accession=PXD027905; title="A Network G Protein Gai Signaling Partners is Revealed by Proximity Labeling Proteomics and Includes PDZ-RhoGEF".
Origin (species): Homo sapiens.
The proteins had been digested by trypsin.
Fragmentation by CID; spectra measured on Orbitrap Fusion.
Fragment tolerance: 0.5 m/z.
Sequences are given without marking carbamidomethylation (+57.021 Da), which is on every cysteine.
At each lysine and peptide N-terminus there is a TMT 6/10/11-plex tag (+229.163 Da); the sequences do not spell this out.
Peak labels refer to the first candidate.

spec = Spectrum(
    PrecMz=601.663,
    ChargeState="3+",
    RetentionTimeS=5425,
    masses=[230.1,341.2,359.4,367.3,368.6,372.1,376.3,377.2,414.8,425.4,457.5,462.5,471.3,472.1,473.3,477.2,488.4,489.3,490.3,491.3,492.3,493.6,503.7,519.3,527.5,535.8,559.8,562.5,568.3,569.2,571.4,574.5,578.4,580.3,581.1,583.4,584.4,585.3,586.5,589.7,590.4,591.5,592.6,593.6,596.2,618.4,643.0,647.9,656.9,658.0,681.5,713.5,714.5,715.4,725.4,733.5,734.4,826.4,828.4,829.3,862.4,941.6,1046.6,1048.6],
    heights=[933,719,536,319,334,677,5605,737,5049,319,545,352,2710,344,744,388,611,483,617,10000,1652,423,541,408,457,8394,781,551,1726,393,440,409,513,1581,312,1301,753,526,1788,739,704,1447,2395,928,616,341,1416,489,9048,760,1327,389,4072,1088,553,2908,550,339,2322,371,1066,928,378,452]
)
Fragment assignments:
b4++: 341.2
b1+: 367.3
y1+: 376.3
y1+ iso1: 377.2
b5++: 414.8
b6++: 471.3
y2-H2O+: 473.3
y6++: 488.4
y2+: 491.3
y2+ iso1: 492.3
b7++: 535.8
b3+: 568.3
b3+ iso1: 569.2
b8-H2O++: 591.5
y8++: 618.4
b9++: 656.9
b4+: 681.5
b10++: 714.5
y4+: 733.5
y4+ iso1: 734.4
b5+: 828.4
b5+ iso1: 829.3
y5+: 862.4
b6+: 941.6
Rank 1: HSNLM[Oxidation]LEELDK - secure, 99%
PTMs: oxidation on M5 | Molecular formula: C72[13C]8H133N17[15N]2O25S | Monoisotopic mass: 1801.9650 Da | Matched intensity: 70% | Backbone bonds with an ion: 8 of 10 | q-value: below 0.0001 | Protein match: Band 4.1-like protein 2 (EPB41L2, O43491) | Position in protein: 626-636 | Protein's organism: Homo sapiens | Measured neutral mass: 1801.967 Da